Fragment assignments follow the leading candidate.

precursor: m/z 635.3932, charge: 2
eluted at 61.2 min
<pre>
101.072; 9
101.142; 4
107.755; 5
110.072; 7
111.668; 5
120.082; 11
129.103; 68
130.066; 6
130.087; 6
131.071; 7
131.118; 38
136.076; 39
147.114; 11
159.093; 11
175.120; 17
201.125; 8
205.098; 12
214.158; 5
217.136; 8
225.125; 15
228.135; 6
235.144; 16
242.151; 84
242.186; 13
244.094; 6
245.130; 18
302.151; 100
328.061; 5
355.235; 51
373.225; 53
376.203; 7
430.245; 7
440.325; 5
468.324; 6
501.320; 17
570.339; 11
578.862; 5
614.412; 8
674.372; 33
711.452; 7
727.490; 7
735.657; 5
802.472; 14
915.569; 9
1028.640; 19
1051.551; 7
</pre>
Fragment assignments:
101.072,imm Q
120.082,imm F
159.093,imm W
205.098,y1
214.158,a2
217.136,int. PF-CO
225.125,b2-NH3
242.151,b2
242.186,int. LK
245.130,int. PF
302.151,y2
355.235,b3
373.225,int. KPF
430.245,y3
440.325,a4
468.324,b4
501.320,int. KPFK
570.339,y9-NH3²⁺
674.372,y5
802.472,y6
1028.640,y8
Possible peptides:
- LQLLKPFKPW (almost certain, 99%)
Modified residues: none | Precursor error: +5.8 ppm | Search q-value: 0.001 | Protein's organism: Saccharomyces cerevisiae | Observed mass: 1268.772 Da | Cleavage: one end was not made by the enzyme

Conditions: The sample was obtained from Saccharomyces cerevisiae. Recorded for this sample: material: mitochondria; genotype: fmp40 deletion; method: Orbitrap Exploris 480, DDA positive mode. Proteins were proteolysed with trypsin. MS2 fragmentation method: HCD.